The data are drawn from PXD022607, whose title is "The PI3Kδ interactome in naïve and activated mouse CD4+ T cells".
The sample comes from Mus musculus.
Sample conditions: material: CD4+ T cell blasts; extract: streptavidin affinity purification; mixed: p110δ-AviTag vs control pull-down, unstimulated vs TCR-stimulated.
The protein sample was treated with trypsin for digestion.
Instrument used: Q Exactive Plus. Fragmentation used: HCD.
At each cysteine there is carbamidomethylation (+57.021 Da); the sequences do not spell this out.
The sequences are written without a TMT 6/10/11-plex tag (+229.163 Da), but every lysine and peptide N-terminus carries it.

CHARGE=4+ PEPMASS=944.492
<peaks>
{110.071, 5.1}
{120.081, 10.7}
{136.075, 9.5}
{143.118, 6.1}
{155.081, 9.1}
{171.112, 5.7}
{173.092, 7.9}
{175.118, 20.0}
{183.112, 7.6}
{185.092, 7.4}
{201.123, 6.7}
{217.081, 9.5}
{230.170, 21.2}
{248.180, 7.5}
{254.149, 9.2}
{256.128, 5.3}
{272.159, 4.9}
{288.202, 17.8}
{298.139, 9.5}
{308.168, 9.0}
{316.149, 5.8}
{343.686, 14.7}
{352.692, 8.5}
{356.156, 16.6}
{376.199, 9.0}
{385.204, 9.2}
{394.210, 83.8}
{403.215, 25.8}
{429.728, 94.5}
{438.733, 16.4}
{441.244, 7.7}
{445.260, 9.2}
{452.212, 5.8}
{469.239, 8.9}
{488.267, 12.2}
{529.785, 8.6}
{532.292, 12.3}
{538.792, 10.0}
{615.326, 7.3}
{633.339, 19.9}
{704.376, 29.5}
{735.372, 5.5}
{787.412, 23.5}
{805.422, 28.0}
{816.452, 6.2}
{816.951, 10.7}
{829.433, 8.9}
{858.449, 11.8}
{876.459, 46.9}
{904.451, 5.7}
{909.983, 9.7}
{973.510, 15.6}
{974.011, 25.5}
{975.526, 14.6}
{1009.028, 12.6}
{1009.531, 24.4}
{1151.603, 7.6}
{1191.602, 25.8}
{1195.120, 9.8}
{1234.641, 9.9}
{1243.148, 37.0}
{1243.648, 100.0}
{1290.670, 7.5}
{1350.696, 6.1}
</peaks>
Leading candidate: SGASTATAVTDVPSGNLAGAGEAGKLEEVMQELR, fairly confident
Mods: only the fixed ones; Molecular formula: C153[13C]8H270N42[15N]2O57S; Calculated mass: 3773.9511 Da; Matched intensity: 56%; Bonds covered: 15 of 33; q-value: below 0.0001; Protein match: Coronin-1B (Coro1b, Q9WUM3); Position in protein: 423-456; Protein's organism: Mus musculus; Neutral mass: 3773.939 Da; Order not fixed by the main ion series: S1-A3, T10-D11, P13-L17, G19-E22, A23-E27, E28-E32
Fragment annotation:
- 1243.648: y(22)++ isotope
- 876.459: b(8)
- 1243.148: y(22)++
- 704.376: b(6)
- 805.422: b(7)
- 1191.602: b(11)
- 974.011: y(16)++ isotope
- 1009.531: y(17)++ isotope
- 787.412: b(7)-H2O
- 230.170: whole tag
- 175.118: y(1)
- 633.339: b(5)
- 288.202: y(2)
- 356.156: int(PSGN)
- 973.510: y(16)++
- 975.526: b(9)
- 1009.028: y(17)++
- 532.292: b(4)
- 858.449: b(8)-H2O
- 816.951: y(12)++ isotope
- 1234.641: y(22)-NH3++
- 298.139: int(VTD-H2O)
- 254.149: int(TAV-H2O)
- 445.260: b(3)
- 469.239: int(PSGNL)
- 1290.670: b(12)
- 615.326: b(5)-H2O
- 816.452: y(12)++
- 316.149: int(VTD)
- 904.451: y(7)
- 272.159: int(TAV)